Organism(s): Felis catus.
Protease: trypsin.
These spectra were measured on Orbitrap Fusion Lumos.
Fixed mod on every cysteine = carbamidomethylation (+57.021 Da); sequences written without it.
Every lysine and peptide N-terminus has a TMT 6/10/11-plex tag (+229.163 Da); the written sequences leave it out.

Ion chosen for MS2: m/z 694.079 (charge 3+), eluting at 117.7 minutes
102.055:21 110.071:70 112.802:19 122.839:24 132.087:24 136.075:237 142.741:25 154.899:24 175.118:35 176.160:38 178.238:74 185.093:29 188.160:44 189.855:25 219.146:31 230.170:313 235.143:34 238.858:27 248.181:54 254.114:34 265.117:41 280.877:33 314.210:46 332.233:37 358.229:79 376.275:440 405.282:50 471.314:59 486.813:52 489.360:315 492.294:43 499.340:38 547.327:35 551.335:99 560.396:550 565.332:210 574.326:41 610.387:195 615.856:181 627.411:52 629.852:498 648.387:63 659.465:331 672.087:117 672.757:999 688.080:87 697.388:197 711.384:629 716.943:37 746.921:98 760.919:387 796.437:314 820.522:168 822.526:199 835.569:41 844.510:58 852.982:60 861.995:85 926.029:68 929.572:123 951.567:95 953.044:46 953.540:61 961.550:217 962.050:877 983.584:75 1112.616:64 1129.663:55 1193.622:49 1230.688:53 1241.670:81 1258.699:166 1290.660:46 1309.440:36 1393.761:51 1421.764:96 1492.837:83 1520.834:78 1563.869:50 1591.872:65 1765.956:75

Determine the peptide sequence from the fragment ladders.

Precursor m/z = 694.079, charge = 3+, neutral mass = 2079.215 Da.

y series, read from the C-terminus, beginning at water plus a proton (19.018):
y1 376.275: +357.257 = K(+229.16)
y2 489.360: +113.085 = L/I
y3 560.396: +71.036 = A
y4 659.465: +99.069 = V
y5 822.526: +163.061 = Y
y6 951.567: +129.041 = E
Subtract the last y ion from the whole peptide (MH+): 1128.66 = a gap, left open

From the N-terminus, the b series, with one proton (1.007) as its origin:
b1 358.229: +357.222 = Q with the terminal +229.16
b2 471.314: +113.085 = L/I
b3 627.411: +156.097 = R
b? 1129.663: +502.252 = a gap, left open
b? 1258.699: +129.036 = E
b? 1421.764: +163.065 = Y
b? 1520.834: +99.070 = V
b? 1591.872: +71.038 = A
Subtracting water and the last b ion from MH+: 470.34 = a gap consistent with K(+229.16) + L/I

The steps fix QLR[502.252]EYVALK, where a mass stands for residues that they leave open. I and L are not distinguished.

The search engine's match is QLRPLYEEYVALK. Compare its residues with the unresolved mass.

502.252: PLYE, 502.243 by calculation
Peptide mass: 2079.213 Da (calculated).

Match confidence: 0.99
Peak annotations: 102.055 = immonium E, 136.075 = immonium Y, 230.170 = tag ion, 314.210 = b3 2+, 358.229 = b1, 376.275 = y1, 471.314 = b2, 489.360 = y2, 492.294 = b6-NH3 2+, 560.396 = y3, 565.332 = b7 2+, 610.387 = b3-NH3, 627.411 = b3, 629.852 = b8 2+, 659.465 = y4, 688.080 = precursor-H2O 3+, 711.384 = b9 2+, 760.919 = b10 2+, 796.437 = b11 2+, 820.522 = b5-NH3, 822.526 = y5, 852.982 = b12 2+, 861.995 = y12 2+, 951.567 = y6, 983.584 = b6-NH3, 1129.663 = b7, 1241.670 = b8-NH3, 1258.699 = b8, 1393.761 = a9, 1421.764 = b9, 1492.837 = a10, 1520.834 = b10, 1563.869 = a11, 1591.872 = b11